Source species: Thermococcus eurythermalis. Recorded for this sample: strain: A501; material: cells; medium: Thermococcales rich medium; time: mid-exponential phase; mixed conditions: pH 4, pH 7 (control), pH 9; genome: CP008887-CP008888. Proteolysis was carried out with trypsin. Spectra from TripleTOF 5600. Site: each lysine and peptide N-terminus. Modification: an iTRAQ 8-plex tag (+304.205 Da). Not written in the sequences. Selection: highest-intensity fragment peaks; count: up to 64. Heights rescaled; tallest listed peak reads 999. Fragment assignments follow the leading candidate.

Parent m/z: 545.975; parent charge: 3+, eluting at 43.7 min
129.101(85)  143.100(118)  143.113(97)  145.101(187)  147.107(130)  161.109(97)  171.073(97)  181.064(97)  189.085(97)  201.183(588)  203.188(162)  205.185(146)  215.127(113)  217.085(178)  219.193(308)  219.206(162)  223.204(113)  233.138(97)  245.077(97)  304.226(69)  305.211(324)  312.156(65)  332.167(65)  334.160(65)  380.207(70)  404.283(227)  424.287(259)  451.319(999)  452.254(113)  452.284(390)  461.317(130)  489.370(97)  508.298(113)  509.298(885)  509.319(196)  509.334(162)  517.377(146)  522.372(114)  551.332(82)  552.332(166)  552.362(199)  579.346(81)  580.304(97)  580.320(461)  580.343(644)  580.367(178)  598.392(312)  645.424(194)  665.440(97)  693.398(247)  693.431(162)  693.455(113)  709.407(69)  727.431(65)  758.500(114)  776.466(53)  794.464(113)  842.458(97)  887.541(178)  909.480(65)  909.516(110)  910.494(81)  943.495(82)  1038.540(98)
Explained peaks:
  305.21 cleaved tag
  424.29 a1
  451.32 y1
  452.28 b1
  509.30 b2
  552.33 a3
  580.34 b3
  598.39 y2
  693.43 b4
  709.41 y3-H2O
  727.43 y3
  776.47 b5-H2O
  794.46 b5
  842.46 y4
  909.52 b6
  943.50 y5
  1038.54 b7
Possible sequences: {"FGALTDEFK": "99%"}
Chemical formula: C62[13C]14H118N16[15N]2O21
Monoisotopic mass: 1634.9129 Da
Share of listed intensity explained: 42%
Protein match: Type II secretion protein F (TEU_02615, A0A097QS72)
Protein positions: 129-137
Measured neutral mass: 1634.903 Da